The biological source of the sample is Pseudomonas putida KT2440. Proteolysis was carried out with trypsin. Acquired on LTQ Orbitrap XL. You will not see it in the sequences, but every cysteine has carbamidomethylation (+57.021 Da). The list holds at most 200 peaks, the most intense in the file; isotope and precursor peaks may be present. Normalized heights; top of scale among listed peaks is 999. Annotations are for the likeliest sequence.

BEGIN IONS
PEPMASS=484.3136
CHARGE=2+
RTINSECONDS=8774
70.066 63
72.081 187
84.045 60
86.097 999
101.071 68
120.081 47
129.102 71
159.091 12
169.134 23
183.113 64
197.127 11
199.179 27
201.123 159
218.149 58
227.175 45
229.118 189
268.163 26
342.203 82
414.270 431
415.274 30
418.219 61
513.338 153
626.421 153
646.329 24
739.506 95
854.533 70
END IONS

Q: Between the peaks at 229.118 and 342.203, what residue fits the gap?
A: A difference of 113.085 is observed; it matches leucine or isoleucine (L/I), residue mass 113.084.

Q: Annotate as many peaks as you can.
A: y2 +AK 218.149, y4 +PV 414.270, y5 +V 513.338, y6 +L 626.421, y7 +I 739.506, y8 +D 854.533, b2 +LD 229.118, b3 +I 342.203, y1-H2O 129.102, a2 201.123, int(VP-CO) 169.134, int(VP) 197.127, int(IL-CO) 199.179, int(IL) 227.175, int(PVA) 268.163, P immonium 70.066, V immonium 72.081, L/I immonium 86.097, y4 iso1 415.274

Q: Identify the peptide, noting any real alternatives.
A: LDILVPVAK
Estimated probability: 0.99

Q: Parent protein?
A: Uncharacterized protein (PP_0695, Q88Q03), residues 76 to 84.

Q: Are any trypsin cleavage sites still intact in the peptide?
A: The peptide contains none.

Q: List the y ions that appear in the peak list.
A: y2, y4, y5, y6, y7 and y8.

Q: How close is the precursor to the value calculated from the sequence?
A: The calculated value is m/z 484.3130, and the resulting error is +1.3 ppm.